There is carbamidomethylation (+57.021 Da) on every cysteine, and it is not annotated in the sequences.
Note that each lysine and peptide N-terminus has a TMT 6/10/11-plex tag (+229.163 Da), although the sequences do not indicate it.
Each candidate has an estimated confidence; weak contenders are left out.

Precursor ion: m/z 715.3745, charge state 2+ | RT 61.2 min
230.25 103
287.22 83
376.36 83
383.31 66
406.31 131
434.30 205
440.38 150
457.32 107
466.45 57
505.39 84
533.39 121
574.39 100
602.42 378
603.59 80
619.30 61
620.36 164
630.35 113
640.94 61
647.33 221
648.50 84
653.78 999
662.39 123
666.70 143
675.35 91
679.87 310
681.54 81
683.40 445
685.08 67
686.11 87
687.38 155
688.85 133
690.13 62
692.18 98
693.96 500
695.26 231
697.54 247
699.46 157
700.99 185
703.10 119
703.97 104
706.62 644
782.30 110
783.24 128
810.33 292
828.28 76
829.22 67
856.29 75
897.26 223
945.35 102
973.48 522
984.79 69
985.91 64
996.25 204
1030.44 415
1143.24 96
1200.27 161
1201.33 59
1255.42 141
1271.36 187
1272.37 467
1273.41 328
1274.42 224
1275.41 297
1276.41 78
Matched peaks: 287.22 b1, 406.31 a2, 434.30 b2, 457.32 y4, 505.39 a3, 533.39 b3, 619.30 a4, 620.36 y5, 630.35 b4-NH3, 647.33 b4, 648.50 b4 13C, 706.62 parent-H2O^2, 783.24 y6, 810.33 b5, 897.26 y7, 973.48 b6, 996.25 y8, 1030.44 b7, 1255.42 b9
Likeliest peptide: GFVNYYGPQR (99%)
Monoisotopic mass: 1428.7353 Da; Explained intensity: 33%; Protein: Pseudouridylate synthase PUS7L (PUS7L, Q9H0K6); Protein positions: 424-433; Precursor neutral mass: 1428.734 Da; Order not shown by the fragments: P8-Q9

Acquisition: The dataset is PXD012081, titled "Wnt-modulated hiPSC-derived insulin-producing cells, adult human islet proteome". The sample was sourced from Homo sapiens. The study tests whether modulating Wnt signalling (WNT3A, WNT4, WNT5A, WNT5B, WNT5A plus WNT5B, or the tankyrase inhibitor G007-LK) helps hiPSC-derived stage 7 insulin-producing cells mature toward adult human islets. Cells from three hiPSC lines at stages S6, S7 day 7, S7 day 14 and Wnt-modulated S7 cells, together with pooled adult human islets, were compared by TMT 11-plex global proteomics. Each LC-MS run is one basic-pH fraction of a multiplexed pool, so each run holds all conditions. Experimental condition: run type: fraction series; material: hiPSC-derived pancreatic endocrine cells and adult pancreatic islets (mixed in TMT pool); extract: basic pH reversed-phase peptide fraction. The digesting enzyme was trypsin. Fragmentation by CID; spectra measured on Orbitrap Fusion. Fragment masses are of low resolution, good to about 0.5 m/z.